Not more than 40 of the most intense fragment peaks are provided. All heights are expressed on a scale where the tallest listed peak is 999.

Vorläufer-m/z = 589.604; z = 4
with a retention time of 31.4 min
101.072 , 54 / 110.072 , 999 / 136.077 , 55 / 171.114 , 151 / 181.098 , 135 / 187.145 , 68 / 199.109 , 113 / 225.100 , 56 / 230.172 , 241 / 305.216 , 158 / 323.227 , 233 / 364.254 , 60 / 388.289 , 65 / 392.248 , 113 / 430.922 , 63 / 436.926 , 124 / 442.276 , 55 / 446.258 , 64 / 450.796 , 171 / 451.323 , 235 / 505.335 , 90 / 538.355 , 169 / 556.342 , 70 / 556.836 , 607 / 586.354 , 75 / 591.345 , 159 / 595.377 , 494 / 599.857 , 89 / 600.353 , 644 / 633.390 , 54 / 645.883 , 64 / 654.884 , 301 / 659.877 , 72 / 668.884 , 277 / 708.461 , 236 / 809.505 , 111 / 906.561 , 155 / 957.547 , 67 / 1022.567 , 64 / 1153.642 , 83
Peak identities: 110.072 [immonium H]; 600.353 [b5++]; 556.836 [b4++]; 595.377 [y3]; 668.884 [b6++]; 708.461 [y4]; 451.323 [y1]; 450.796 [b2++]; 538.355 [y2]; 591.345 [b5-H2O++]; 305.216 [whole tag]; 906.561 [y6]; 171.114 [internal LG]; 181.098 [internal PT-H2O]; 199.109 [internal PT]; 809.505 [y5]; 659.877 [b6-H2O++]; 446.258 [b6+++]; 225.100 [internal SH]; 136.077 [immonium Y]
Proposed peptide: (+304.21)-K(+304.21)YPDSHLPTLGSK(+304.21) (almost certain, 99%)
Modified residues: a TMTpro tag on the N-terminus, a TMTpro tag on K1 and a TMTpro tag on K13
Molecular formula: C89[13C]21H178N20[15N]6O29
Explained intensity: 71%
Bond coverage: 10 of 12
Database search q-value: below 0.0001
Neutral mass: 2354.387 Da
Order not fixed by the main ion series: K1-Y2, P3-D4

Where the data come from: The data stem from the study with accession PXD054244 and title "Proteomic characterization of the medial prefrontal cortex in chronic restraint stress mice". Sample origin: Mus musculus. Proteins were cut into peptides with trypsin. These spectra were measured on Orbitrap Fusion Lumos.